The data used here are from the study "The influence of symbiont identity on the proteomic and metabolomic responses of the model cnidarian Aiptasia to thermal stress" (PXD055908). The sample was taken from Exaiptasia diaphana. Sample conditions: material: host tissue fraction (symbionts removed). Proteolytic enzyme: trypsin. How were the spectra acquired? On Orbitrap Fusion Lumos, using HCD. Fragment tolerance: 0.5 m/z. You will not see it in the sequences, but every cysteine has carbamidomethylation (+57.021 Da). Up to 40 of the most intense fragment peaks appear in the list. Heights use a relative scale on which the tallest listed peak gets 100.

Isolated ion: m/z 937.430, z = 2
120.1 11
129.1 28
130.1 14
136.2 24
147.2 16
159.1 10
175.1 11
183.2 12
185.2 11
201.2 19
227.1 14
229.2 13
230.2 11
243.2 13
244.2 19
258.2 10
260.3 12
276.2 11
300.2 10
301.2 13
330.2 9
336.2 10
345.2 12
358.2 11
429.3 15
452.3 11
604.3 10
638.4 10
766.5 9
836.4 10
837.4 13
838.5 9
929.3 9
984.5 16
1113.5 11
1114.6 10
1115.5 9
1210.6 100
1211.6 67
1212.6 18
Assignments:
175.1 → y1
452.3 → y3
638.4 → y4
766.5 → y5
837.4 → y6
984.5 → y7
1113.5 → y8
1210.6 → y9
201.2 → b2
183.2 → b2-H2O
301.2 → a3
120.1 → Imm-F
136.2 → Imm-Y
159.1 → Imm-W
1211.6 → y9 isotope
Top hit: VTQDGYPEFAQWNYR
Certainty: 99%
Other candidates: none close
Calculated monoisotopic mass: 1872.8431 Da
Explained intensity: 52%
Cleavages seen: 9 of 14
Protein's organism: Exaiptasia diaphana
Precursor neutral mass: 1872.845 Da
Residues whose order the peaks leave open: V1-T2, Q3-Y6, N13-Y14